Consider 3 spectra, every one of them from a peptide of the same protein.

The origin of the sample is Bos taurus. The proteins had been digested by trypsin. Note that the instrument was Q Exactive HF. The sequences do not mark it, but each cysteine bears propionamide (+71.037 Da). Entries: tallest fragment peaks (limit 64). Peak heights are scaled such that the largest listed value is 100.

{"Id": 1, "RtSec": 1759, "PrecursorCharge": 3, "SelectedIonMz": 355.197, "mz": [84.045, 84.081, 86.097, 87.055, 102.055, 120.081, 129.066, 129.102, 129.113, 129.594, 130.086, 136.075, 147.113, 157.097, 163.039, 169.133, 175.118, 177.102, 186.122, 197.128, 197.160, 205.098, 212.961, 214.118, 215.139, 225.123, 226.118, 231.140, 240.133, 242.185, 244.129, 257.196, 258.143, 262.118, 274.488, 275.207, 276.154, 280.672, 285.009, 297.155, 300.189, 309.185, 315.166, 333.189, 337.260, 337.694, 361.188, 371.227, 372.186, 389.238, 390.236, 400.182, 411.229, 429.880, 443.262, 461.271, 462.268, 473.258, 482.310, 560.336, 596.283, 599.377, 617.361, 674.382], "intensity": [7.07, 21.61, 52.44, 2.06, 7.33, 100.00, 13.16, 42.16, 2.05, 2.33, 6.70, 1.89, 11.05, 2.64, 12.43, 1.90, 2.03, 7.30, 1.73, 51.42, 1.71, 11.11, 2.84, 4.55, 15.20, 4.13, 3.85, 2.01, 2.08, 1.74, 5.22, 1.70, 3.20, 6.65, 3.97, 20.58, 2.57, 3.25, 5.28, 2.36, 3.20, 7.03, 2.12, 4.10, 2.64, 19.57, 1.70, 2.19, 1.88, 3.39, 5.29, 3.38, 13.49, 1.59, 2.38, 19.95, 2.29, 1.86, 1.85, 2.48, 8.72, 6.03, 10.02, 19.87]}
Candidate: EIFGGVADKK (0.99)
Matched peaks: imm E-H2O = 84.045 | imm K-NH3 = 84.081 | imm L/I = 86.097 | a1 = 102.055 | imm F = 120.081 | y1-H2O = 129.102 | y2-NH3++ = 129.594 | y1-NH3 = 130.086 | y1 = 147.113 | internal GV = 157.097 | internal FG-CO = 177.102 | internal FG = 205.098 | internal GGV = 214.118 | a2 = 215.139 | b2-H2O = 225.123 | y4++ = 231.140 | internal DK = 244.129 | y2-H2O = 257.196 | internal FGG = 262.118 | y8+++ = 274.488 | y2 = 275.207 | y5++ = 280.672 | y6++ = 309.185 | internal ADK = 315.166 | y7++ = 337.694 | internal FGGV = 361.188 | y3 = 390.236 | y8++ = 411.229 | y4-H2O = 443.262 | y4 = 461.271 | y5 = 560.336 | y6 = 617.361 | y7 = 674.382

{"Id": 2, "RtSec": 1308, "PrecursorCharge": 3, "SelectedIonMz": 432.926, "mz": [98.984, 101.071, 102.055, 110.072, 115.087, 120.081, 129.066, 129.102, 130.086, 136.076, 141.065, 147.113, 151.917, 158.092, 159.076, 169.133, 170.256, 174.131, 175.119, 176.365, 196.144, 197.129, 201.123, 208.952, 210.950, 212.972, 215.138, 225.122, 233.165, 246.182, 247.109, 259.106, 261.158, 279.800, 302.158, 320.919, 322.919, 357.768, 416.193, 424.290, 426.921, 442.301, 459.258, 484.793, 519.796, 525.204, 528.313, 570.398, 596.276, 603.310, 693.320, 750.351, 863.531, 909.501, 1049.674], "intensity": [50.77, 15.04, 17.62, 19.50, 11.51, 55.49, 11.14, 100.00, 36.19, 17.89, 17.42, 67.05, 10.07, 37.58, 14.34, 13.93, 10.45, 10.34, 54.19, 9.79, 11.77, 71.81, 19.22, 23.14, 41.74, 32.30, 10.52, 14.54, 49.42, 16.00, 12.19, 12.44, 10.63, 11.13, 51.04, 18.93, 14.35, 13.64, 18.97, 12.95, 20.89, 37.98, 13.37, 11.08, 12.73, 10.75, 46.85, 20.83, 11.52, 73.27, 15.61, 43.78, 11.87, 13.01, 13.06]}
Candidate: QLSGNNIKPVVK (0.99)
Matched peaks: a1 = 101.071 | y1-H2O = 129.102 | y1-NH3 = 130.086 | y1 = 147.113 | b2-NH3 = 225.122 | y2 = 246.182 | internal SGN = 259.106 | y4-H2O = 424.290 | precursor-H2O+++ = 426.921 | y4 = 442.301 | y9++ = 484.793 | y10-NH3++ = 519.796 | y10++ = 528.313 | y5 = 570.398 | b6-H2O = 596.276

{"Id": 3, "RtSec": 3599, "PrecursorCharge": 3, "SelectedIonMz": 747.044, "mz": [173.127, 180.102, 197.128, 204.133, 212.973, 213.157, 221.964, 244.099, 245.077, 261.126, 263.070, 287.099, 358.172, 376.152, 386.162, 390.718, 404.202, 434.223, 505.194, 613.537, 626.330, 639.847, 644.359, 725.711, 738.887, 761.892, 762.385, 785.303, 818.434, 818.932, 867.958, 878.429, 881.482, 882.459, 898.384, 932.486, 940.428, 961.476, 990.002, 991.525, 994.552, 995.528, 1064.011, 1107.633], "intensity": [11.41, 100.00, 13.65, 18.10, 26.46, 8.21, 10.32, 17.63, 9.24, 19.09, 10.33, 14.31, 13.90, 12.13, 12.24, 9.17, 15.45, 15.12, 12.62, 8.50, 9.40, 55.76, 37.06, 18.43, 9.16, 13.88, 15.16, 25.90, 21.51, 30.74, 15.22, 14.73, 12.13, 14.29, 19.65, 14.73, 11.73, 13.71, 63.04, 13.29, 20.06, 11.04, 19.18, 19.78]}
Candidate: LM(ox)DEVIEDTRYTLPLTEGK (0.99)
Matched peaks: b2-CH4SO = 197.128 | y2 = 204.133 | b2 = 261.126 | b3 = 376.152 | y4 = 434.223 | b4 = 505.194 | y6 = 644.359 | precursor-CH4SO+++ = 725.711 | y13++ = 761.892 | y14++ = 818.434 | y14++ M+1 = 818.932 | y15++ = 867.958 | y16++ = 932.486 | y17++ = 990.002

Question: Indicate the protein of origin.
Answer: Myoferlin (MYOF, F1N3I4).